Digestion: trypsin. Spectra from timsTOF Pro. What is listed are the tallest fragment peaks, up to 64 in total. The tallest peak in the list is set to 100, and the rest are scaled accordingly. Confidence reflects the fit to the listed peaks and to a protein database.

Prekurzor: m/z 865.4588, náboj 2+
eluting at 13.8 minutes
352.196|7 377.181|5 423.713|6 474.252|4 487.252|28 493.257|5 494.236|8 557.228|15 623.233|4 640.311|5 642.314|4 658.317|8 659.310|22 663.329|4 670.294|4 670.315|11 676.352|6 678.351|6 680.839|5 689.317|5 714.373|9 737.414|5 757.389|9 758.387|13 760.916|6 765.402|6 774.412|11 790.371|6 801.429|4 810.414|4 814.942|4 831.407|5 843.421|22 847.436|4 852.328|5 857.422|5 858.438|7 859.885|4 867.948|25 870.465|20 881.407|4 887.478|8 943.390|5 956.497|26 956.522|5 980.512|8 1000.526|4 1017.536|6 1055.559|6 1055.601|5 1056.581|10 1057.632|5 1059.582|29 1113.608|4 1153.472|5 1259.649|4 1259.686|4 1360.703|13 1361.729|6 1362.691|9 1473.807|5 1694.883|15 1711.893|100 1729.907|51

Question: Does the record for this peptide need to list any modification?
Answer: No reportable modification.

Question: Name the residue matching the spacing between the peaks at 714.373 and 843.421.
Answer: gap=129.048; residue=glutamate (E); residue mass=129.043

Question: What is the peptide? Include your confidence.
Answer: QQLTGFVIELNPENK
Estimated confidence: 99%

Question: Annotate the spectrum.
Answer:
| m/z | ion |
|---|---|
| 487.252 | y4+ |
| 714.373 | y6+ |
| 843.421 | y7+ |
| 956.497 | y8+ |
| 1055.559 | y9+ |
| 1259.649 | y11+ |
| 1360.703 | y12+ |
| 1473.807 | y13+ |
| 737.414 | y13++ |
| 801.429 | y14++ |
| 774.412 | b7+ |
| 352.196 | b3-H2O+ |
| 658.317 | b6-NH3+ |
| 757.389 | b7-NH3+ |
| 870.465 | b8-NH3+ |
| 1729.907 | p+ |

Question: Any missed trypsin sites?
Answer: It has none.

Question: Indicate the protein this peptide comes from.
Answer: Protein disulfide-isomerase-like protein of the testis (Pdilt, Q9DAN1), residues 249 to 263.